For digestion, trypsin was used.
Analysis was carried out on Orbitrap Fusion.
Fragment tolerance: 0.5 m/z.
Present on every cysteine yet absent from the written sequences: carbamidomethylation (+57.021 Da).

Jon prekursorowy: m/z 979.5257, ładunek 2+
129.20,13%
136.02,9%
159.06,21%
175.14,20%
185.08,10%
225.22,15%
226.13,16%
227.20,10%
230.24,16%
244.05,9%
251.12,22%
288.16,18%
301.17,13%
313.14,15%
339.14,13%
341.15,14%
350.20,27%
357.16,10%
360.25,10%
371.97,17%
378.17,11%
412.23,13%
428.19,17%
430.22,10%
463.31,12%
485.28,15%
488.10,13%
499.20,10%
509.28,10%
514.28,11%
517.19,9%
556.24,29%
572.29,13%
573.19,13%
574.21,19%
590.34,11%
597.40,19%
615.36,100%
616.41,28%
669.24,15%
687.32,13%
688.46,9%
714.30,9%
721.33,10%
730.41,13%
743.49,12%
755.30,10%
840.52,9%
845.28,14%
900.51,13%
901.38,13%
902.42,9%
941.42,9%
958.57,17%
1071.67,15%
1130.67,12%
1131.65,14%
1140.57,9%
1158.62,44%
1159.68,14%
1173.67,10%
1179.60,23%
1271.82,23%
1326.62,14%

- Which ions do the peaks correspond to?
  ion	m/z
b2	159.06
b3	230.24
y3-18	301.17
b4-18	313.14
b5-18	428.19
b6-18	499.20
b6	517.19
b7-18	556.24
b7	574.21
y6-18	597.40
y6	615.36
y6 iso1	616.41
b8-18	669.24
b8	687.32
y7	730.41
y8	845.28
y18(2+)	900.51
y9-17	941.42
y9	958.57
y10	1071.67
y11-18	1140.57
y11	1158.62
y11 iso1	1159.68
y12	1271.82

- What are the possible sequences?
  1. SAATDAGLISLLDDPKATAK (prob. 99%)

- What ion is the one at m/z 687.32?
  That's b8 at m/z 687.32, in other words the first 8 residues (SAATDAGL), charge 1+.

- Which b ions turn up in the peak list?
  b2, b3, b6, b7 and b8.